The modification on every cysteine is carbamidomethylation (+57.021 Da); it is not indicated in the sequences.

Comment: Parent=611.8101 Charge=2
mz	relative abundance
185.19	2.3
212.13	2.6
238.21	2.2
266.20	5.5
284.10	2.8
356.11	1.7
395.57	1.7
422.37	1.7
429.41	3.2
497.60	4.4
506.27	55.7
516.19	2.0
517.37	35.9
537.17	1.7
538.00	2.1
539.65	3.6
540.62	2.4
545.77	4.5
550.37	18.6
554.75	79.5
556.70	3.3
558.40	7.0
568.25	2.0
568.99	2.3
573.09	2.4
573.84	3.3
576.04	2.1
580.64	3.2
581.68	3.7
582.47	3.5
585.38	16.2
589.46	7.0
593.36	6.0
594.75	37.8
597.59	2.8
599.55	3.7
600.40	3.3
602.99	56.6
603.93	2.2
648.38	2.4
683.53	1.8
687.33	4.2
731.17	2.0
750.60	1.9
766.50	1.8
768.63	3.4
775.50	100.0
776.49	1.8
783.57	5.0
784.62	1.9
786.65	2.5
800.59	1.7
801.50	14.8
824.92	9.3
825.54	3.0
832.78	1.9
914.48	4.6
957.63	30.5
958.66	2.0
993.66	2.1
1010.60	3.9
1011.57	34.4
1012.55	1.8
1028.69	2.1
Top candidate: NPPINEEMLR[+10.0083] [secure]
Modified residues: a heavy SILAC label on R10 | Calculated monoisotopic mass: 1221.6051 Da | Mass error: +0.4 ppm | Intensity explained: 42% | Neutral mass: 1221.606 Da
Marked peaks:
* 185.19 = y1
* 212.13 = b2
* 429.41 = y3
* 506.27 = y8^2
* 554.75 = y9^2
* 558.40 = y4
* 602.99 = p-18^2
* 648.38 = b6-17
* 687.33 = y5
* 801.50 = y6
* 914.48 = y7
* 993.66 = y8-18
* 1011.57 = y8
* 1012.55 = y8 isotope

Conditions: Biological source: Staphylococcus aureus subsp. aureus str. Newman. Proteins were proteolysed with trypsin. Tandem mass spectra were obtained by CID. MS2 resolution: low (0.5 m/z tolerance).